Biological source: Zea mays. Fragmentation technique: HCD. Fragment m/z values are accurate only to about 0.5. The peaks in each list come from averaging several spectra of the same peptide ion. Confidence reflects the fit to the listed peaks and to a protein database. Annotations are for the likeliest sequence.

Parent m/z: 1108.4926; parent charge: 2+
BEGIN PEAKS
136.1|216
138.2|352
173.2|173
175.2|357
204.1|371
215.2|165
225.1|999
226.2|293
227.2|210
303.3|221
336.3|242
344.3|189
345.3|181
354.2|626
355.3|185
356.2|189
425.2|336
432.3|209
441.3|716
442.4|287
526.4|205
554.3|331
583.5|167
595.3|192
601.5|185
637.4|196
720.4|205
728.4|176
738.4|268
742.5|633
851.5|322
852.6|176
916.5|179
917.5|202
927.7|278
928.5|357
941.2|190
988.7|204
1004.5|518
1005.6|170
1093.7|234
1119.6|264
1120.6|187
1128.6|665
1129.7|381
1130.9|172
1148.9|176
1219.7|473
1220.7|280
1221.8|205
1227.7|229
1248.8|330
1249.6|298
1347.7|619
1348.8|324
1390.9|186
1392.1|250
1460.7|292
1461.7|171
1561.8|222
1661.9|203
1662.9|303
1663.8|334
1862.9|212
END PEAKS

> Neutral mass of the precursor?
2214.971 Da = 2 × (m/z − 1.00728).

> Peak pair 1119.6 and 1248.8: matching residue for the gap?
Taking the difference yields 129.2, in agreement with glutamate (E), residue mass 129.0.

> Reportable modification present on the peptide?
Negative.

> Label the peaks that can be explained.
175.2 [y1]; 303.3 [y2]; 432.3 [y3]; 595.3 [y4]; 742.5 [y5]; 1004.5 [y7]; 1119.6 [y8]; 1248.8 [y9]; 1347.7 [y10]; 1460.7 [y11]; 1561.8 [y12]; 1662.9 [y13]; 1862.9 [y15]; 225.1 [b2]; 354.2 [b3]; 425.2 [b4]; 554.3 [b5]; 336.3 [b3-H2O]; 637.4 [b6-H2O]; 738.4 [b7-H2O]; 851.5 [b8-H2O]; 728.4 [a7]; 136.1 [Imm-Y]; 355.3 [b3 iso1]; 852.6 [b8-H2O iso1]; 1005.6 [y7 iso1]; 1120.6 [y8 iso1]; 1249.6 [y9 iso1]; 1348.8 [y10 iso1]; 1461.7 [y11 iso1]; 1663.8 [y13 iso1]

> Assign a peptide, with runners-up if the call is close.
SHEAETTIVEDFDFYEQR
How sure: 0.99

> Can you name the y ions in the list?
y1, y2, y3, y4, y5, y7, y8, y9, y10, y11, y12, y13 and y15.

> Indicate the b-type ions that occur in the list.
b2, b3, b4 and b5.